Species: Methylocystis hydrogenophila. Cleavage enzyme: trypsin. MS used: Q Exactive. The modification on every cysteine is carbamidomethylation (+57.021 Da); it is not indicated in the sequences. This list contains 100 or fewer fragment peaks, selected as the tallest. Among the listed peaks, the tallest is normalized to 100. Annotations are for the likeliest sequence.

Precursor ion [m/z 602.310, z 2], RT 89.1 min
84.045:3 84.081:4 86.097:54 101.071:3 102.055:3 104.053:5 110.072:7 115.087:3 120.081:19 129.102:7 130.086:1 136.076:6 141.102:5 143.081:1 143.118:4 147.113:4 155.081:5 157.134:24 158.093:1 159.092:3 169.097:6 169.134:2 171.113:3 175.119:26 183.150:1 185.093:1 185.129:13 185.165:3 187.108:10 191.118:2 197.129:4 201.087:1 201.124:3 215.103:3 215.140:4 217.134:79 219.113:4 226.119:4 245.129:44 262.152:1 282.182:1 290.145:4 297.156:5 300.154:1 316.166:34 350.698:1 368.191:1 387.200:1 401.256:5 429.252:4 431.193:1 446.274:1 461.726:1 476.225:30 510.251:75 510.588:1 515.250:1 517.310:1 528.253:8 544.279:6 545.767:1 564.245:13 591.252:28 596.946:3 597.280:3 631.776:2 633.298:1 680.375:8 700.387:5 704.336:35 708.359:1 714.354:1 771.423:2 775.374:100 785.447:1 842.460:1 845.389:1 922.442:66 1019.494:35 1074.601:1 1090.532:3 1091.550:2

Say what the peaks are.
L/I immonium at 86.097, F immonium at 120.081, internal-AP-CO at 141.102, a2 at 157.134, y1-NH3 at 158.093, W immonium at 159.092, internal-AP at 169.097, y1 at 175.119, b2 at 185.129, internal-FA-CO at 191.118, internal-PF-CO at 217.134, internal-FA at 219.113, internal-PF at 245.129, b3 at 282.182, y2 at 290.145, internal-ALD at 300.154, internal-APF at 316.166, internal-APFA at 387.200, a4 at 401.256, b4 at 429.252, y7^2 at 461.726, y3 at 476.225, y8^2 at 510.251, internal-PFALD at 544.279, y9^2 at 545.767, y4 at 591.252, y5 at 704.336, y6 at 775.374, y7 at 922.442, y8 at 1019.494, y9 at 1090.532

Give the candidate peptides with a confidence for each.
LAPFALDWDR
Estimated confidence: near certain
Other candidates: none

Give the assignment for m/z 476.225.
That's y3 at m/z 476.225, in other words the last 3 residues (WDR), charge 1+.

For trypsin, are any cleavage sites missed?
No, none.

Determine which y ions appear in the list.
y1, y2, y3, y4, y5, y6, y7, y8 and y9.